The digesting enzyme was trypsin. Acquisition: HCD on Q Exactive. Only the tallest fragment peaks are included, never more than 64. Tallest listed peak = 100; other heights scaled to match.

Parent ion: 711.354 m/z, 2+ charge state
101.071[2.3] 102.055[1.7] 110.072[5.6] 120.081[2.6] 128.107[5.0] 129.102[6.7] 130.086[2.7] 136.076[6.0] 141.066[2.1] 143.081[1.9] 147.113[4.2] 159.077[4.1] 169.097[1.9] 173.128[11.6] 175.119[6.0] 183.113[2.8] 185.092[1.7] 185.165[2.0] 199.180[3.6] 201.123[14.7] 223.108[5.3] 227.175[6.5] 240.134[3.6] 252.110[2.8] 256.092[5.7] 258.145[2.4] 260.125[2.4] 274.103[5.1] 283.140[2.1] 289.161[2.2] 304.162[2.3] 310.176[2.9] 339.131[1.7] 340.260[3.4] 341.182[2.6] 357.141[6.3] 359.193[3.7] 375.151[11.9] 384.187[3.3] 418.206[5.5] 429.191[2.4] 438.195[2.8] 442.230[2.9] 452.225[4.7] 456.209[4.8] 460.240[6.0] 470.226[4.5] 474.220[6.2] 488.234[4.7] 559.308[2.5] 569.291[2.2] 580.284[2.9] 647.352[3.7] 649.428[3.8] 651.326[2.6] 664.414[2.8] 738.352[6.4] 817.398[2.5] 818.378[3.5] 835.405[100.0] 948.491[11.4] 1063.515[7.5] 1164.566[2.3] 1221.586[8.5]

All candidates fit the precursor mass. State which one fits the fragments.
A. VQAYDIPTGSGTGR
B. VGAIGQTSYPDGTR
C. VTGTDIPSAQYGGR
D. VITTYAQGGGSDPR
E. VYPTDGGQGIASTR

Candidate C. Matching the b and y ions to the spectrum gives 1 for A, 1 for B, 16 for C, 2 for D and 3 for E.

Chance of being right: 99%
Fragment assignments:
101.07  immonium Q
136.08  immonium Y
141.07  internal-TG-H2O
159.08  internal-TG
173.13  a(2)
175.12  y(1)
183.11  b(2)-H2O
185.09  internal-PS
201.12  b(2)
240.13  b(3)-H2O
256.09  internal-GTD-H2O
258.15  b(3)
260.13  internal-TGT
274.10  internal-GTD
289.16  y(3)
341.18  b(4)-H2O
359.19  b(4)
375.15  internal-TGTD
384.19  internal-PSAQ
418.21  y(8)²⁺
452.23  y(4)
456.21  b(5)-H2O
474.22  b(5)
569.29  b(6)-H2O
580.28  y(5)
651.33  y(6)
738.35  y(7)
817.40  y(8)-H2O
818.38  y(8)-NH3
835.41  y(8)
948.49  y(9)
1063.52  y(10)
1164.57  y(11)
1221.59  y(12)